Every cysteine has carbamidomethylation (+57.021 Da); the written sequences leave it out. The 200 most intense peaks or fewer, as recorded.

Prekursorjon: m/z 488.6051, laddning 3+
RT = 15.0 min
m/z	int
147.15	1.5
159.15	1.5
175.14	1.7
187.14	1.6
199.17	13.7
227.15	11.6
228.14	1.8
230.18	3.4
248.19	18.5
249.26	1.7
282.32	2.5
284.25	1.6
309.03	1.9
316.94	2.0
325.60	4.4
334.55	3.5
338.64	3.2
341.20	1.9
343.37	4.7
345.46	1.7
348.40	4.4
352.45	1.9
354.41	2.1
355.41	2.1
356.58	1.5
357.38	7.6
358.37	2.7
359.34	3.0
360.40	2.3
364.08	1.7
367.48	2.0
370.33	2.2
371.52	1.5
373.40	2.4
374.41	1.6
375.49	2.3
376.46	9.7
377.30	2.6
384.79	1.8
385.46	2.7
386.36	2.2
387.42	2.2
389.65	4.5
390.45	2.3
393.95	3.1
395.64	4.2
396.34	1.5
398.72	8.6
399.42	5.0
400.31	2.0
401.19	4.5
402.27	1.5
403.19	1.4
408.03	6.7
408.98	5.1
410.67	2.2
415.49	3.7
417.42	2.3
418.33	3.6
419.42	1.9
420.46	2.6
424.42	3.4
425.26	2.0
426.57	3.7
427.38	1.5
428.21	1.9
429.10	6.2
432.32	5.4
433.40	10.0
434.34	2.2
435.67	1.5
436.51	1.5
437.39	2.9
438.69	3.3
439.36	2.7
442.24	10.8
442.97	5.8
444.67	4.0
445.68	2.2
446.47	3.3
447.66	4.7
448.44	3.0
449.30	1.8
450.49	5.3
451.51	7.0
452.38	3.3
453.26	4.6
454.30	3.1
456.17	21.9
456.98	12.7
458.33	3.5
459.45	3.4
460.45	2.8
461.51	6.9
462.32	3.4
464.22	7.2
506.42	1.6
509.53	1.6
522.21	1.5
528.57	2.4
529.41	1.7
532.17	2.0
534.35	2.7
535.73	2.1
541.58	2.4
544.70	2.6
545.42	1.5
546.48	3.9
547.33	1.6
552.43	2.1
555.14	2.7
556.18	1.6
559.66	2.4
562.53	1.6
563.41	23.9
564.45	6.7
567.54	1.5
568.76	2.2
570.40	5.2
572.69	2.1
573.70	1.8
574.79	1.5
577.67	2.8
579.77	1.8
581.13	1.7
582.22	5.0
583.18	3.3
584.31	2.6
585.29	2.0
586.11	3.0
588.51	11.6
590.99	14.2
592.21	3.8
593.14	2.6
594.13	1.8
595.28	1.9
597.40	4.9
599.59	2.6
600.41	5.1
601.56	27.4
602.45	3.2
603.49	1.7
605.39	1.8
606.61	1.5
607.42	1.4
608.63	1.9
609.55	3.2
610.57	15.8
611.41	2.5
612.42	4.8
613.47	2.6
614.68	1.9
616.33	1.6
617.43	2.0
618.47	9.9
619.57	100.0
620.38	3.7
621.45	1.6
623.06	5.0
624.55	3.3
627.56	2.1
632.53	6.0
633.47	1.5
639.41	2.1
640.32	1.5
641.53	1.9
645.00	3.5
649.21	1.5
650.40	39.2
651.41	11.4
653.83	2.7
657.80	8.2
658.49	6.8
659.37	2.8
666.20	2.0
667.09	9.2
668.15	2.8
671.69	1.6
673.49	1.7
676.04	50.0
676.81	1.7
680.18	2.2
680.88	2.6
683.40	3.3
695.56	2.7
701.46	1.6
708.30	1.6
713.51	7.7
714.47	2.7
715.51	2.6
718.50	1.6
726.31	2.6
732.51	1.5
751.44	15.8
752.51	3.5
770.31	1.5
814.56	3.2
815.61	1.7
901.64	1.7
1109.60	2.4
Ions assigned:
y2 +TK 248.19
y4 +SE 464.22
y5 +V 563.41
y6 +S 650.40
y7 +T 751.44
y7(2+) 376.46
y10 +QET 1109.60
y11(2+) +K 619.57
y12(2+) +L 676.04
b2 +IL 227.15
b5 +KQE 612.42
b6 +T 713.51
b7 +T 814.56
y11-18(2+) 610.57
y12-18(2+) 667.09
b7-18(2+) 398.72
b8-18(2+) 442.24
a2 199.17
y5+i 564.45
y6+i 651.41
b6+i 714.47
y7+i 752.51
b7+i 815.61
Possible peptides:
- ILKQETTSVSETK (prob. 99%)
Modified residues: none
Molecular formula: C62H110N16O24
Error: +3.8 ppm
Matched intensity: 40%
Backbone bonds with an ion: 9 of 12
Observed mass: 1462.793 Da

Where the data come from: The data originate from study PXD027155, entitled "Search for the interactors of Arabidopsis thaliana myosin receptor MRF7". In terms of species, the sample is from Arabidopsis thaliana. Recorded for this sample: strain: Col-0; material: whole seedlings; genotype: overexpression of GFP-MRF7; treatment: GFP-Trap pull-down; time: 2 weeks; medium: half-strength MS agar; extract: GFP-Trap co-immunoprecipitate, in-gel trypsin digest. The protease here was trypsin. Instrument: LTQ Orbitrap Velos (fragmentation by CID). Fragments were measured at unit resolution, so match them within 0.5 m/z.